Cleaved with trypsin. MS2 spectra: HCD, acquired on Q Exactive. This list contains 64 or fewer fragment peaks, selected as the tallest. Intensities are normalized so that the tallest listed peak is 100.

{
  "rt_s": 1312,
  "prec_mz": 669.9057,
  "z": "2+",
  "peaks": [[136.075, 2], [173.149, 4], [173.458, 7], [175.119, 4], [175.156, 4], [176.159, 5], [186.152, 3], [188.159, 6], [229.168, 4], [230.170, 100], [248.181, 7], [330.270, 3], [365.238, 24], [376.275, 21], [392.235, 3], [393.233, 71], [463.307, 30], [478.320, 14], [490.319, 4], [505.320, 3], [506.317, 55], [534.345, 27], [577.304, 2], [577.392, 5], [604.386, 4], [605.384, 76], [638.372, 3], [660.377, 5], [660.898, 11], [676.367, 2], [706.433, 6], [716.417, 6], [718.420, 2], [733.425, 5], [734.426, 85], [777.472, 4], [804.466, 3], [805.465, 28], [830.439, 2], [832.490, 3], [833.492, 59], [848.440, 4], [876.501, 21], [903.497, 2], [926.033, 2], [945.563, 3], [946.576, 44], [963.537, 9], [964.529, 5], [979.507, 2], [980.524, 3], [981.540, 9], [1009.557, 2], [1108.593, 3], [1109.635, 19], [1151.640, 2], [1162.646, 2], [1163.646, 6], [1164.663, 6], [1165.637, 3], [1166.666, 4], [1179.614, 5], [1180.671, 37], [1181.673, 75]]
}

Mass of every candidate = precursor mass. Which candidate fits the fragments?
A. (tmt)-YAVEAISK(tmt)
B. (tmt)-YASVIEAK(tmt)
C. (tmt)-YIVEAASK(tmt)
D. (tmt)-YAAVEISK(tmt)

Candidate C: (tmt)-YIVEAASK(tmt). The matched b and y ions number 6 for A, 4 for B, 12 for C and 6 for D.

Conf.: near certain
Labelled peaks: imm. Y 136.075, intact tag 230.170, a1 365.238, y1 376.275, b1 393.233, y2 463.307, a2 478.320, b2 506.317, y3 534.345, a3 577.392, b3 605.384, precursor-H2O^2+ 660.898, a4 706.433, b4-H2O 716.417, b4 734.426, a5 777.472, b5 805.465, y6 833.492, b6 876.501, y7 946.576, b7 963.537